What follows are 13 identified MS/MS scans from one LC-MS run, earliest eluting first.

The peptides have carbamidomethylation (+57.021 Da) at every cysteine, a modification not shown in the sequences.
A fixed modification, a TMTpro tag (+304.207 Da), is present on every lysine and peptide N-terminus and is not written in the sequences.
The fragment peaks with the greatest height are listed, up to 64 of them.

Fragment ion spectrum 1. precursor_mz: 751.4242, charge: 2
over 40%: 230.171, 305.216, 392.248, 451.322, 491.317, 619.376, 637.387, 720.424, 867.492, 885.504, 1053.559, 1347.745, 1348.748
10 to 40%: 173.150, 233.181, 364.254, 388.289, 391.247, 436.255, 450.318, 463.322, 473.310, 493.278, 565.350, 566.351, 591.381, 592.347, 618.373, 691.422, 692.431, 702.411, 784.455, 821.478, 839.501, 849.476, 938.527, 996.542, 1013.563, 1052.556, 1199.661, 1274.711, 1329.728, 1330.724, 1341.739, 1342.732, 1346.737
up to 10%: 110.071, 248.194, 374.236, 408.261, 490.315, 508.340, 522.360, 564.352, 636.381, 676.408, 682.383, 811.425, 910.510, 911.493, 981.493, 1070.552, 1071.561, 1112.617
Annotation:
intact tag 305.216
a1 408.261
b1 436.255
y1 451.322
b2 493.278
y2 522.360
a3 564.352
b3 592.347
y3 682.383
b4 691.422
y4 811.425
y5 910.510
Leading candidate: MGVVECAK
Est. probability: 0.90

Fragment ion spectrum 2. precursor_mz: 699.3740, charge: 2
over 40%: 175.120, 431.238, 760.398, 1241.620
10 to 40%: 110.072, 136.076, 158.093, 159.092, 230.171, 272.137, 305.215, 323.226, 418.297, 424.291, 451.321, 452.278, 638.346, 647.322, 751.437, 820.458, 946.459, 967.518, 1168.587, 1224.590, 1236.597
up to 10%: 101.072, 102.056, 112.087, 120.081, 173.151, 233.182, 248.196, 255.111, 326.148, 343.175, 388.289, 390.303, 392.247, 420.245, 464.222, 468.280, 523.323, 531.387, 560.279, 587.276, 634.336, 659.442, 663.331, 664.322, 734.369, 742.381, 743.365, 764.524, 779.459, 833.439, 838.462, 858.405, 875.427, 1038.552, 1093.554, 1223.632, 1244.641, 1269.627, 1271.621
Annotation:
imm(E) 102.056
imm(R-NH3) 112.087
imm(F) 120.081
y1-NH3 158.093
y1 175.120
y2-NH3 272.137
intact tag 305.215
y3-NH3 343.175
a1 424.291
y4 431.238
b1 452.278
b2 523.323
y5 560.279
b3 638.346
y6 647.322
y7-H2O 742.381
y7-NH3 743.365
b4 751.437
y7 760.398
b5-H2O 820.458
b5 838.462
y8-NH3 858.405
y8 875.427
y9 946.459
b6 967.518
b7 1038.552
b9 1223.632
Leading candidate: FADLSEAANR
Est. probability: 0.99

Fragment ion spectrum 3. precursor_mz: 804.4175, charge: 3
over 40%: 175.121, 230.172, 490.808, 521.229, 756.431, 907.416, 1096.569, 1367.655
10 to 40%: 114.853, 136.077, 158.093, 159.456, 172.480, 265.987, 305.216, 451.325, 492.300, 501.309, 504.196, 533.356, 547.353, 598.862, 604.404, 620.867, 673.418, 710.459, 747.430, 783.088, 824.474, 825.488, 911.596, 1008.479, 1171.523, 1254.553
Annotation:
imm(Y) 136.077
y1-NH3 158.093
y1 175.121
intact tag 305.216
b4²⁺ 490.808
y3-NH3 504.196
y3 521.229
b5²⁺ 547.353
b6²⁺ 620.867
precursor-CH4SO³⁺ 783.088
y7 907.416
y8 1008.479
y9 1171.523
y11-CH4SO 1367.655
Leading candidate: KGADIM[+15.9949]YTGTLDCWR
Est. probability: 0.90

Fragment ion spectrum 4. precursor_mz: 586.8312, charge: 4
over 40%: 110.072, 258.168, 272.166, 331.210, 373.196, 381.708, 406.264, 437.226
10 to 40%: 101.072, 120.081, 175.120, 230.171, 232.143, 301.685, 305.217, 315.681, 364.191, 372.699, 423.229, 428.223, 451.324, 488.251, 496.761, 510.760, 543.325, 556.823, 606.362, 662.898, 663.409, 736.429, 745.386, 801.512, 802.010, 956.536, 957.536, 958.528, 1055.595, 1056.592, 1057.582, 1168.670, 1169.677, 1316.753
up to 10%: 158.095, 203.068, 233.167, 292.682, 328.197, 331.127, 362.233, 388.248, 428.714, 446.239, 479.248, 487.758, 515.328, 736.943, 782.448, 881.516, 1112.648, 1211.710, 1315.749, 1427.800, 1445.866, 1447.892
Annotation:
imm(Q) 101.072
imm(H) 110.072
imm(F) 120.081
y1-NH3 158.095
y1 175.120
internal SD 203.068
y2 232.143
b2²⁺ 272.166
intact tag 305.217
b3²⁺ 315.681
internal SDQ 331.127
y3 331.210
b4-H2O²⁺ 364.191
b4²⁺ 373.196
b1 406.264
y4-H2O 428.223
b5-NH3²⁺ 428.714
b5²⁺ 437.226
y4 446.239
b6²⁺ 510.760
a2 515.328
b2 543.325
y7²⁺ 556.823
y8²⁺ 606.362
y9²⁺ 662.898
y10²⁺ 736.429
b4 745.386
y7 1112.648
y8 1211.710
Leading candidate: THSDQFLVSFKDVGR
Est. probability: 0.99

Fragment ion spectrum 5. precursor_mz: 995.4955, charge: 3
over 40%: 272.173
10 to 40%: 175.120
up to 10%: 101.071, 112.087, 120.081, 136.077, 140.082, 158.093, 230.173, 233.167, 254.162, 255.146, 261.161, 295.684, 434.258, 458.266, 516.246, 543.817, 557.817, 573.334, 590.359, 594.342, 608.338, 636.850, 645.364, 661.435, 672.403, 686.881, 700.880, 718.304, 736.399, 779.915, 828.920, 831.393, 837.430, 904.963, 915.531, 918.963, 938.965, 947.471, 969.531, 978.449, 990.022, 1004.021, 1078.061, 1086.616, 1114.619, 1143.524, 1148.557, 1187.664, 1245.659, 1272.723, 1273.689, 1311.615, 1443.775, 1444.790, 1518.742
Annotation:
imm(Q) 101.071
imm(R-NH3) 112.087
imm(F) 120.081
imm(Y) 136.077
y1-NH3 158.093
y1 175.120
internal LF-CO 233.167
y2-H2O 254.162
y2-NH3 255.146
internal LF 261.161
y2 272.173
b2²⁺ 295.684
b1 434.258
b5²⁺ 458.266
y4 516.246
b7²⁺ 557.817
b2-NH3 573.334
b2 590.359
b8²⁺ 608.338
b9²⁺ 636.850
a3 661.435
b3-NH3 672.403
b10²⁺ 700.880
y6 718.304
b11²⁺ 736.399
b12²⁺ 779.915
b13-NH3²⁺ 828.920
y7 831.393
b13²⁺ 837.430
b5 915.531
b14²⁺ 918.963
b15-NH3²⁺ 938.965
b15²⁺ 947.471
b6-NH3 969.531
y8 978.449
b16²⁺ 1004.021
b7 1114.619
y10 1148.557
y11 1311.615
Leading candidate: ERVPEAQTGQASDYGLFLSDEDPR
Est. probability: 0.99

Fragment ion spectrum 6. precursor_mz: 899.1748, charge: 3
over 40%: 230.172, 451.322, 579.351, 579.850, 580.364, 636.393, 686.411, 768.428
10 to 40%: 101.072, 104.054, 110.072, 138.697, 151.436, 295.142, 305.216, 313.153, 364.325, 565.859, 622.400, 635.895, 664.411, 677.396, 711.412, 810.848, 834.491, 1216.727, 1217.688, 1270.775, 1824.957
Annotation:
imm(Q) 101.072
imm(M) 104.054
internal PSQ-H2O 295.142
intact tag 305.216
internal PSQ 313.153
y1 451.322
b4²⁺ 579.351
b4²⁺+i 579.850
y2 580.364
b5²⁺ 635.895
b6-H2O²⁺ 677.396
b6²⁺ 686.411
y3 711.412
y4 768.428
b5 1270.775
Leading candidate: YKEQLTPSQLMGMEK
Est. probability: 0.99

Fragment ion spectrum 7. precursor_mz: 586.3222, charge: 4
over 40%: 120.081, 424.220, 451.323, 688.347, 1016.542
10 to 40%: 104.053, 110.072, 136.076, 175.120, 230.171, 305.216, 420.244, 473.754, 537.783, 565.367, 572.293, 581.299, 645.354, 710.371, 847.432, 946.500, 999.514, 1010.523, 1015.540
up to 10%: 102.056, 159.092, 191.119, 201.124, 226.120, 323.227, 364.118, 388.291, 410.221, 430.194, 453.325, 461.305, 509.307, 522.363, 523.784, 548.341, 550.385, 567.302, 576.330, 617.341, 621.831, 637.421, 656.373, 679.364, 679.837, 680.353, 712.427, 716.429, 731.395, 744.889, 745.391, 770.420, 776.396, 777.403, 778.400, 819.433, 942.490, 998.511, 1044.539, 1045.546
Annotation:
imm(E) 102.056
imm(H) 110.072
imm(F) 120.081
intact tag 305.216
b4²⁺ 424.220
internal QSVD 430.194
y1 451.323
b5²⁺ 473.754
b6²⁺ 537.783
y2-NH3 548.341
y2 565.367
b7-H2O²⁺ 572.293
b7²⁺ 581.299
b8-H2O²⁺ 621.831
b9-NH3²⁺ 679.837
b9²⁺ 688.347
b3 710.371
b10²⁺ 744.889
b10²⁺+i 745.391
a4 819.433
b4 847.432
b5 946.500
Leading candidate: FEEHVQSVDIAAFNK
Est. probability: 0.99

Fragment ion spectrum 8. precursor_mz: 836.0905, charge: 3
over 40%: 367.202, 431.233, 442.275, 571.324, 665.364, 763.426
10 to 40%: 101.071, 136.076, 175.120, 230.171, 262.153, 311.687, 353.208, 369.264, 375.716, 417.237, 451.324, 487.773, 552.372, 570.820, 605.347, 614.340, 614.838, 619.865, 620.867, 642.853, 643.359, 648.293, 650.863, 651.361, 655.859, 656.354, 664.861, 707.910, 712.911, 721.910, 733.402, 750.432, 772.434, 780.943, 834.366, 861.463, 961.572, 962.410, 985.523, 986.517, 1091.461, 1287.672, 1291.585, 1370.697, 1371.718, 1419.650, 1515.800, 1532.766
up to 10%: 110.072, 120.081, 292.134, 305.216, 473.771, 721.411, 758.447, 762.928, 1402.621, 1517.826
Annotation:
imm(Q) 101.071
imm(H) 110.072
imm(Y) 136.076
y1 175.120
y2 262.153
intact tag 305.216
b3²⁺ 367.202
b4²⁺ 431.233
b1 442.275
b5²⁺ 487.773
b2 605.347
b8-H2O²⁺ 642.853
b8-NH3²⁺ 643.359
y5 648.293
b3 733.402
y7 834.366
b4 861.463
y8 962.410
b14-NH3²⁺ 985.523
y9 1091.461
y11 1291.585
y12-NH3 1402.621
y12 1419.650
Leading candidate: HYQQLLQSLEQGEQEESR
Est. probability: 0.99

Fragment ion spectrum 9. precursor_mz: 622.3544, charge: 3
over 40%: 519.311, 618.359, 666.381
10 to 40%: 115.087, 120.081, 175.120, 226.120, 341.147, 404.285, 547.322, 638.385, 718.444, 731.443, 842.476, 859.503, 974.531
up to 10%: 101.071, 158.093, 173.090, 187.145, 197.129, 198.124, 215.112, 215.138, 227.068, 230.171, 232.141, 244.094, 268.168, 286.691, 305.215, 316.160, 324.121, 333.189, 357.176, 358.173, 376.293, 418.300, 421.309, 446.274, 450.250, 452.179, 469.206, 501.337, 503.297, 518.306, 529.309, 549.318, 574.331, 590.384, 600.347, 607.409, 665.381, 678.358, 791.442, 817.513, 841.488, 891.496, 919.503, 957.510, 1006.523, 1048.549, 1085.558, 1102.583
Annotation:
imm(Q) 101.071
imm(F) 120.081
y1-NH3 158.093
y1 175.120
intact tag 305.215
b1 418.300
y3 450.250
b2-H2O 501.337
y4 549.318
b3 590.384
y5 678.358
b4 718.444
y6 791.442
b5 817.513
y7 919.503
y8 1048.549
Leading candidate: LTAQVEQLEVFQR
Est. probability: 0.90
Another precursor seems to contribute: VDFPQDQLATLTGR, charge 3, m/z 622.34; its peaks: y2 232.141, y3 333.189, y4 446.274, b2 519.311, y5 547.322, y6 618.359, b3 666.381, y7 731.443, y8 859.503, b5 891.496, y9 974.531, b6 1006.523, y10 1102.583

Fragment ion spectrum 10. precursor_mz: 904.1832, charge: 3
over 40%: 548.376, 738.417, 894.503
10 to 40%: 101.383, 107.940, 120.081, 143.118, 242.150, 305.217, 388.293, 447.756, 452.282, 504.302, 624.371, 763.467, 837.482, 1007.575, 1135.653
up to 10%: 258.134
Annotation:
imm(F) 120.081
internal IQ 242.150
intact tag 305.217
b1 452.282
y2 548.376
b3 624.371
b4 738.417
y4 763.467
b5 837.482
b6 894.503
b7 1007.575
b8 1135.653
Leading candidate: FTANVGIQIVGDDLTVTNPK
Est. probability: 0.90

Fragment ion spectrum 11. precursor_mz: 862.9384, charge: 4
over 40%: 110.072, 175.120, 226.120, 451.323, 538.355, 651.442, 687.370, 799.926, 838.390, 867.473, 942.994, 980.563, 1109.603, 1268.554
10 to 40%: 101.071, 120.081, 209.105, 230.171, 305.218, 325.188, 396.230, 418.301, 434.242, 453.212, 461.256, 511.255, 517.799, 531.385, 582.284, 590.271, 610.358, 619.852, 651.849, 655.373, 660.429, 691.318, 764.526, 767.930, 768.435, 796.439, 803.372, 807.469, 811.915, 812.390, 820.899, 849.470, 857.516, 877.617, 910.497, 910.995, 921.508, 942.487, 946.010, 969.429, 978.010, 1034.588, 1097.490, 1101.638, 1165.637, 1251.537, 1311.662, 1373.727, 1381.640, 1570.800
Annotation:
imm(Q) 101.071
imm(H) 110.072
imm(F) 120.081
y1 175.120
internal HA 209.105
internal PQ 226.120
intact tag 305.218
internal PQV 325.188
b1 418.301
y3 453.212
internal PQVAD 511.255
b2 531.385
y4 590.271
b8²⁺ 651.849
b3 660.429
b9²⁺ 687.370
y5 691.318
b11²⁺ 799.926
b4 807.469
y6 838.390
b5 921.508
b14²⁺ 942.487
b14²⁺+i 942.994
y7 969.429
b15²⁺ 978.010
b6 1034.588
y8 1097.490
b7-CH4SO 1101.638
b7 1165.637
y10-NH3 1251.537
y10 1268.554
b9 1373.727
y11 1381.640
Leading candidate: LLEM[+15.9949]NLMHAPQVADAILGNQMFTHYDR
Est. probability: 0.99

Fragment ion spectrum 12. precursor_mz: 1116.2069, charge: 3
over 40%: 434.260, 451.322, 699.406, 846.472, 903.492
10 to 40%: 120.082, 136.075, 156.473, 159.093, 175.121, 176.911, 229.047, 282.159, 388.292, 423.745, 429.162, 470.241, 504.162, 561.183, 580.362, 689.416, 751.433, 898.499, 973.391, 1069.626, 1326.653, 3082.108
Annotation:
imm(F) 120.082
imm(W) 159.093
internal DPSE 429.162
b1 434.260
y1 451.322
internal PPAFG 470.241
internal PMCD 504.162
y2 580.362
b4 699.406
y4 751.433
b5 846.472
y5 898.499
b6 903.492
y9 1326.653
Leading candidate: EPPAFGPMCDLLWSDPSEDFGNEK
Est. probability: 0.90

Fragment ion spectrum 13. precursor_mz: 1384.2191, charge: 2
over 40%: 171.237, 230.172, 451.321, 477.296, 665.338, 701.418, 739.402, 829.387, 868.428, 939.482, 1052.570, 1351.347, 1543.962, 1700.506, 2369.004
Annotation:
y1 451.321
b2 477.296
y3 701.418
b4 739.402
b5 868.428
b6 939.482
b7 1052.570
Leading candidate: TAFDEAIAELDTLNEESYK
Est. probability: 0.90

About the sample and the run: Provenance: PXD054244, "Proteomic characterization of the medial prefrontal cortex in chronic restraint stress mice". The sample was sourced from Mus musculus. Experimental condition: material: medial prefrontal cortex. enzyme=trypsin. MS used: Orbitrap Fusion Lumos.